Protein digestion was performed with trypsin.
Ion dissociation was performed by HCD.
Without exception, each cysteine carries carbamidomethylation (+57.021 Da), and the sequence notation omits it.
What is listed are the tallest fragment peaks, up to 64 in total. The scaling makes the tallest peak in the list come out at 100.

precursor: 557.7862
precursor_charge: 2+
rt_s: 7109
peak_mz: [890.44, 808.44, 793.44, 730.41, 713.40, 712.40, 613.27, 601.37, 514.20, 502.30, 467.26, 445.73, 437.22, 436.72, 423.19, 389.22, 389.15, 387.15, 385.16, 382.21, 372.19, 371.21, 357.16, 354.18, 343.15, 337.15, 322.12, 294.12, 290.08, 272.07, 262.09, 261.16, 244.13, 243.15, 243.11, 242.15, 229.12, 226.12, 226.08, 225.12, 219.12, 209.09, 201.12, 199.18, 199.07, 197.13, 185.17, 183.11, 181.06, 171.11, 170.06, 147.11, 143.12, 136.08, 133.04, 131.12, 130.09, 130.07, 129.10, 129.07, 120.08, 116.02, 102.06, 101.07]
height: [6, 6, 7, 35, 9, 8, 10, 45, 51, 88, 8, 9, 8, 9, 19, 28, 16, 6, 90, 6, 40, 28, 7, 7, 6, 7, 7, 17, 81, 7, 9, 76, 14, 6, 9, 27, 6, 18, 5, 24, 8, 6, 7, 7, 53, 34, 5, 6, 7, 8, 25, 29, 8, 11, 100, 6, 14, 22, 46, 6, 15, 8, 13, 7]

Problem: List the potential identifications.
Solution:
1. (-17.03)-QLCEVLQNK	confident, 99%

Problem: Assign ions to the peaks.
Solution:
imm. C(cam)	133.04
b3	385.16
y4	502.30
internal-CE	290.08
y2	261.16
b4	514.20
y1-H2O	129.10
y5	601.37
y3-NH3	372.19
y6	730.41
a2	197.13
y1	147.11
y3-H2O	371.21
y3	389.22
internal-LQ	242.15
b2	225.12
internal-CEV	389.15
y1-NH3	130.09
y2-NH3	244.13
imm. E	102.06
b5	613.27
internal-CE-CO	262.09
internal-QN	243.11
y7 2+	445.73
y7-H2O 2+	436.72
y6-H2O	712.40
y7-NH3 2+	437.22
internal-EV-CO	201.12
a3	357.16
imm. Q	101.07
internal-CE-H2O	272.07
internal-EV	229.12
y7	890.44

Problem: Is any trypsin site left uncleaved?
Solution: The peptide contains none.